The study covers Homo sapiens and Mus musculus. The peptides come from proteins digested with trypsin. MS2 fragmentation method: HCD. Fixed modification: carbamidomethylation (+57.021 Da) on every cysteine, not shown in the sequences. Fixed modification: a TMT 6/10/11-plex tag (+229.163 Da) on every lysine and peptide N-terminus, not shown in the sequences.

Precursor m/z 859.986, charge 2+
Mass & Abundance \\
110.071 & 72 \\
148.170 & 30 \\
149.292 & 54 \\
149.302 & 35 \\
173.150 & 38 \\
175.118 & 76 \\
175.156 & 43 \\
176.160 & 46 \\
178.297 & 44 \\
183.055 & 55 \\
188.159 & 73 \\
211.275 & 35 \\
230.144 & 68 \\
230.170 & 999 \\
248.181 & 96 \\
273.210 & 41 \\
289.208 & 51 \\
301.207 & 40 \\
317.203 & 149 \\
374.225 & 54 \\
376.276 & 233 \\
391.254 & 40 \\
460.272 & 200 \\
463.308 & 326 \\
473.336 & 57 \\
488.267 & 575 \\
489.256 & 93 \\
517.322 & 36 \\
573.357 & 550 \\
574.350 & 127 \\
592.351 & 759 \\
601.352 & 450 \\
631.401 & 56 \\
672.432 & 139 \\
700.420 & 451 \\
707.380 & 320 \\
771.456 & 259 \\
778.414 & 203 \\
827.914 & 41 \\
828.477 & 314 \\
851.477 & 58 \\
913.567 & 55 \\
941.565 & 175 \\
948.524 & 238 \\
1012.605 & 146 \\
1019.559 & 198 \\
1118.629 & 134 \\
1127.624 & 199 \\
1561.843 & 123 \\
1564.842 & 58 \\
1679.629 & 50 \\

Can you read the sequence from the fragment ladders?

Precursor (2+) at m/z 859.986: neutral mass 1717.957 Da.

Reading from the C-terminal end, the y series starts at water plus a proton (19.018):
y1 376.276: +357.258 = K(+229.16)
y2 463.308: +87.032 = S
y3 592.351: +129.043 = E
y4 707.380: +115.029 = a gap consistent with D
y5 778.414: +71.034 = A
y7 948.524: +170.110 = a mass that would fit A + V, or G + L/I
y8 1019.559: +71.035 = A
y9 1118.629: +99.070 = V
MH+ - last y ion: 600.34 = unidentified residues

b series, read from the N-terminus, beginning at a proton (1.007):
b1 317.203: +316.196 = S with the terminal +229.16
b2 374.225: +57.022 = G
b3 488.267: +114.042 = N
b4 601.352: +113.085 = L/I
b5 700.420: +99.068 = V
b6 771.456: +71.036 = A
b7 828.477: +57.021 = G
b8 941.565: +113.088 = L/I
b9 1012.605: +71.040 = A
b10 1127.624: +115.019 = a gap consistent with D
The whole peptide (MH+ - H2O) lies 573.33 above the last b ion, matching unidentified residues

Sequence with mass gaps: SGNLVAGLA<gap 115.019>ESK. L = Leu or Ile.

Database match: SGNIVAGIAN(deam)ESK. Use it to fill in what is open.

115.019: N(deam), 115.027 by calculation
Its calculated mass is 1717.962 Da, and the precursor gives 1717.957.

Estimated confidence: 0.99
Peak labels:
* 230.170 = cleaved tag
* 289.208 = a_1
* 317.203 = b_1
* 374.225 = b_2
* 376.276 = y_1
* 460.272 = a_3
* 463.308 = y_2
* 488.267 = b_3
* 573.357 = a_4
* 592.351 = y_3
* 601.352 = b_4
* 700.420 = b_5
* 707.380 = y_4
* 771.456 = b_6
* 778.414 = y_5
* 828.477 = b_7
* 851.477 = parent-17(2+)
* 913.567 = a_8
* 941.565 = b_8
* 948.524 = y_7
* 1012.605 = b_9
* 1019.559 = y_8
* 1118.629 = y_9
* 1127.624 = b_10